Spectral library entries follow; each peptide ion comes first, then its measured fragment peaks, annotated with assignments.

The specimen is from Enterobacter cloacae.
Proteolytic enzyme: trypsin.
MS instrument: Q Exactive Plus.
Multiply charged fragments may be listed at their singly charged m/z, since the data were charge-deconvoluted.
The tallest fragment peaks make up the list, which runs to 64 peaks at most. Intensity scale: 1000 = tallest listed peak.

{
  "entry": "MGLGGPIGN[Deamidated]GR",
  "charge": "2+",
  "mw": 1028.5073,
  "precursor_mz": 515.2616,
  "mass_to_charge": [72.082,74.061,84.045,84.082,86.097,87.056,88.040,101.072,102.056,104.053,110.072,120.081,127.087,129.103,136.076,143.118,155.118,157.134,158.093,171.113,175.119,183.113,187.144,189.070,200.140,215.139,228.135,232.141,242.150,262.152,283.144,288.203,299.172,302.154,343.198,347.169,356.091,359.241,374.103,390.209,391.195,404.189,461.248,488.286,504.276,574.332,585.337,614.327,618.321,656.372,671.349,687.417,719.348,728.370,731.406,785.415,797.464,802.443,815.477,841.448,898.476,914.457,925.511,1011.491],
  "int": [131,105,61,78,1000,46,86,134,42,182,72,84,40,75,127,53,44,47,36,36,176,83,228,214,443,103,260,256,35,69,60,67,136,47,70,49,152,35,101,56,39,153,151,33,46,175,611,302,221,47,192,170,52,476,301,99,118,573,171,49,135,169,80,46],
  "assignment": ["","","","","immonium L/I","","","","","immonium M","","","","","","","","","y1-NH3","","y1","","","b2","","","int. GLG","y2","","","","","","b3","","y3","","","","","","y4","","","","","","y6","","","y7","","","y8","","","","","","y9","y10","","",""]
}
Chance of being right: 99%